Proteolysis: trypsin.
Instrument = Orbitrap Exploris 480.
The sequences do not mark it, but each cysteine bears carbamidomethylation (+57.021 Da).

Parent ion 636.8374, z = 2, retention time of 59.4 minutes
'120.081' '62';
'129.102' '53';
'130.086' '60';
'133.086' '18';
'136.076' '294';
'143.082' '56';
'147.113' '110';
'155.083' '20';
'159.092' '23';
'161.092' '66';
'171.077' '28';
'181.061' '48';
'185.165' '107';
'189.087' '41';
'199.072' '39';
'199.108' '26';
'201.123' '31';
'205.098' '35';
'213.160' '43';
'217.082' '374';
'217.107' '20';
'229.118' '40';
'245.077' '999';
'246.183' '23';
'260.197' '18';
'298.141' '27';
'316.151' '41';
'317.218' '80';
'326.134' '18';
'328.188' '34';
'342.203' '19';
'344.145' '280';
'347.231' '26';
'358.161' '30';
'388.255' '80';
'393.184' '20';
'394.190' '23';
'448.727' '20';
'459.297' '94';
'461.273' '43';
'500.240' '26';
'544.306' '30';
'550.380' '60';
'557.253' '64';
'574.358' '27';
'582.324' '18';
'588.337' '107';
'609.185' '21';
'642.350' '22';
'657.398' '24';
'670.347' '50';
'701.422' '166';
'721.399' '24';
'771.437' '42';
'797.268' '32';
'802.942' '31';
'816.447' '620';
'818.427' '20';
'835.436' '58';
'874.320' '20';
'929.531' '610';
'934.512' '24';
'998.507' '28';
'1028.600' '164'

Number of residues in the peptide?
A total of 12 residues.

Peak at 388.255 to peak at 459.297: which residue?
The gap is 71.042, which matches alanine (A), residue mass 71.037.

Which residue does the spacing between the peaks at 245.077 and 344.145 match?
The spacing of 99.068 matches valine (V), whose residue mass is 99.068.

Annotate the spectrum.
147.113 y1; 260.197 y2; 317.218 y3; 388.255 y4; 459.297 y5; 588.337 y6; 701.422 y7; 816.447 y8; 929.531 y9; 1028.600 y10; 245.077 b2; 344.145 b3; 129.102 y1-H2O; 130.086 y1-NH3; 326.134 b3-H2O; 217.082 a2; 316.151 a3; 143.082 int(AA); 185.165 int(VI-CO); 201.123 int(EV-CO); 213.160 int(VI); 229.118 int(EV); 328.188 int(VID); 342.203 int(EVI); 358.161 int(DLE)

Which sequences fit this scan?
DEVIDLEAAGIK
P(correct): 0.99

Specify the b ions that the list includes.
b2 and b3.

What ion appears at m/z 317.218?
m/z 317.218, ion y3, the last 3 residues (GIK), charge 1+.